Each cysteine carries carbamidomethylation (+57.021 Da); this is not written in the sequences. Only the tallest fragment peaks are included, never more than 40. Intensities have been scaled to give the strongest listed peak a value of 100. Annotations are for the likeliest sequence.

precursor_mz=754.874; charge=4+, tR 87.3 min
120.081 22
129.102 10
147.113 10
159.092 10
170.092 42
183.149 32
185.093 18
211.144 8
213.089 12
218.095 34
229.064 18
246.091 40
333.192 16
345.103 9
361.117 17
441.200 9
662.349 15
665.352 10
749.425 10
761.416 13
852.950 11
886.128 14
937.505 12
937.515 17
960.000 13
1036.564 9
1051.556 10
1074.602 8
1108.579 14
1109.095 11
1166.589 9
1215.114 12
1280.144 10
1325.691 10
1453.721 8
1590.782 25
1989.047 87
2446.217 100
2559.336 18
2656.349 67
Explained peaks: 147.113 y1 +K; 333.192 y2 +W; 662.349 y5 +SEL; 761.416 y6 +V; 1036.564 y8 +KF; 1325.691 y11 +SSD; 1453.721 y12 +Q; 1590.782 y13 +H; 1989.047 y17; 1051.556 y18++ +I; 1109.095 y19++ +N[Deamidated]; 1166.589 y20++ +D; 2446.217 y21 +N; 2559.336 y22 +L; 1280.144 y22++; 2656.349 y23 +P; 886.128 y23+++; 246.091 b2 +NM; 361.117 b3 +D; 129.102 y1-H2O; 1215.114 y21-NH3++; 229.064 b2-NH3; 218.095 a2; 183.149 internal PL-CO; 211.144 internal PL; 345.103 internal NDN[Deamidated]; 120.081 immonium F; 159.092 immonium W
Best candidate: NMDPLNDN[Deamidated]IATLLHQSSDKFVSELWK (60%); else NMDPLN[Deamidated]DNIATLLHQSSDKFVSELWK (15%); else other (25%)
Observed mass: 3015.467 Da

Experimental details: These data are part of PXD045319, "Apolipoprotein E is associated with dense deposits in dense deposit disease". Organism(s): Homo sapiens. Sample details: material: laser-microdissected glomeruli (FFPE kidney biopsy). The peptides result from digestion with trypsin.